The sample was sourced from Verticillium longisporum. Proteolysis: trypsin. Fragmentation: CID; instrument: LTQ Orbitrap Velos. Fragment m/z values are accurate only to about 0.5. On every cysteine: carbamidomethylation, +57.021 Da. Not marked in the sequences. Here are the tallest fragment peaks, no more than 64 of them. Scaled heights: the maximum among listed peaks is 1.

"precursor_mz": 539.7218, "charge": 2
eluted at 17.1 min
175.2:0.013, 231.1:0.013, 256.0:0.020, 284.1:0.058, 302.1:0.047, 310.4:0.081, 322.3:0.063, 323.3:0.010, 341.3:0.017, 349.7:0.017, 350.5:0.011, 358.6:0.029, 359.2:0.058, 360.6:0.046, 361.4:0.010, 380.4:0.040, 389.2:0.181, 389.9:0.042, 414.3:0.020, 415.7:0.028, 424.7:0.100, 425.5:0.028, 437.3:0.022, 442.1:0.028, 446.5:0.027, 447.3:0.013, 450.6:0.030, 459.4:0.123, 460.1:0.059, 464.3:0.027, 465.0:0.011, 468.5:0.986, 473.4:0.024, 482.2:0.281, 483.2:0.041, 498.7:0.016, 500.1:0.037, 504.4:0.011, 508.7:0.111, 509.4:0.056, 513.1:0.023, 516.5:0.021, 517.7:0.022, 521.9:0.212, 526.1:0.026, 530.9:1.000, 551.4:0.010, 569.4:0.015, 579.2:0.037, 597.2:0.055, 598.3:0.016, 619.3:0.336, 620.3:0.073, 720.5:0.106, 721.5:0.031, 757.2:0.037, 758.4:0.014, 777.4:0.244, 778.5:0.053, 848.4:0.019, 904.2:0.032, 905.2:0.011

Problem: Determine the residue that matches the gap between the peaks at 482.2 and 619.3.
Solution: The interval measures 137.1 and matches histidine (H), residue mass 137.1.

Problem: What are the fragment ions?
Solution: b3-H2O (284.1), b3 (302.1), y4++ (310.4), y2 (322.3), b4 (359.2), y6++ (389.2), y7++ (424.7), b5-H2O (442.1), y8-H2O++ (459.4), b5 (460.1), y8++ (468.5), y3 (482.2), y3 isotope (483.2), prec-H2O++ (530.9), b6-H2O (579.2), b6 (597.2), b6 isotope (598.3), y4 (619.3), y4 isotope (620.3), y5 (720.5), y5 isotope (721.5), b7 (757.2), y6 (777.4), y6 isotope (778.5), b8 (904.2), b8 isotope (905.2)

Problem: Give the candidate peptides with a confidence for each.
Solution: [Formyl]-DSAGTHCFR (prob. 0.90)

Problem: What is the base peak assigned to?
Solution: m/z: 530.9 | Ion: prec-H2O++ | Description: the whole peptide after loss of water